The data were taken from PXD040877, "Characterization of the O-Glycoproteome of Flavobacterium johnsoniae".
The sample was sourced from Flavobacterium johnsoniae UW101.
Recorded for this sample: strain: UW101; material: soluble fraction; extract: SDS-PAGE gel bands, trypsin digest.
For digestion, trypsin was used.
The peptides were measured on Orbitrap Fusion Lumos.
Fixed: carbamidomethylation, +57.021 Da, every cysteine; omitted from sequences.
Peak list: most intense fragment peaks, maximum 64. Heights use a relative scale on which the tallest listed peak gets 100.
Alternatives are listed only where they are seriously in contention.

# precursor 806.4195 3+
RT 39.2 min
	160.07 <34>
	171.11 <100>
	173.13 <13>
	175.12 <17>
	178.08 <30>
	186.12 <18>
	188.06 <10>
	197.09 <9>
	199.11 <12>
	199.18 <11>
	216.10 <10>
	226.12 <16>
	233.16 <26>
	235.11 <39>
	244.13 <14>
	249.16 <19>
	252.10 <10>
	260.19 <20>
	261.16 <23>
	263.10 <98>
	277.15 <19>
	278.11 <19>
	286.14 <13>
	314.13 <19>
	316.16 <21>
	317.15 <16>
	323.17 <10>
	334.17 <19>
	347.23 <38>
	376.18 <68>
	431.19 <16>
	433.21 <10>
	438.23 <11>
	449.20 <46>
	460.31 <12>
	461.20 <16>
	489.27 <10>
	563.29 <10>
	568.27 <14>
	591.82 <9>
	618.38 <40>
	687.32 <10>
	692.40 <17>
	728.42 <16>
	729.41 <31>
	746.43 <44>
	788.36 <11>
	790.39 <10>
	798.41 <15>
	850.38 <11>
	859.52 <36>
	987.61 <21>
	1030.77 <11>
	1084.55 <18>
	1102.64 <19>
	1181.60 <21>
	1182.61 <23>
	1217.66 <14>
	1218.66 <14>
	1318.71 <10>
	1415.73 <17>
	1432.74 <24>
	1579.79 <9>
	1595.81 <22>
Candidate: (ac)-YKDFILYNTDDKIQGTLSLK (uncertain); or YK(ac)DFILYNTDDKIQGTLSLK (uncertain)
Positional isomers that this scan does not fully resolve.
Protein match: Lipid/polyisoprenoid-binding YceI-like domain-containing protein (Fjoh_1778, A5FJ15)
Annotation for the leading candidate: 178.08 [a1] | 216.10 [b3-H2O 2+] | 233.16 [internal FI-CO] | 235.11 [internal DF-CO] | 244.13 [internal KD] | 249.16 [internal LY-CO] | 260.19 [y2] | 261.16 [internal FI] | 263.10 [internal DF] | 277.15 [internal LY] | 278.11 [internal YN] | 316.16 [b2-H2O] | 317.15 [b2-NH3] | 334.17 [b2] | 347.23 [y3] | 376.18 [internal DFI] | 431.19 [b3-H2O] | 449.20 [b3] | 460.31 [y4] | 489.27 [internal DFIL] | 618.38 [y6] | 728.42 [y7-H2O] | 729.41 [y7-NH3] | 746.43 [y7] | 798.41 [y14 2+] | 859.52 [y8] | 987.61 [y9] | 1102.64 [y10] | 1217.66 [y11] | 1218.66 [y11 M+1] | 1318.71 [y12] | 1415.73 [y13-NH3] | 1432.74 [y13] | 1595.81 [y14]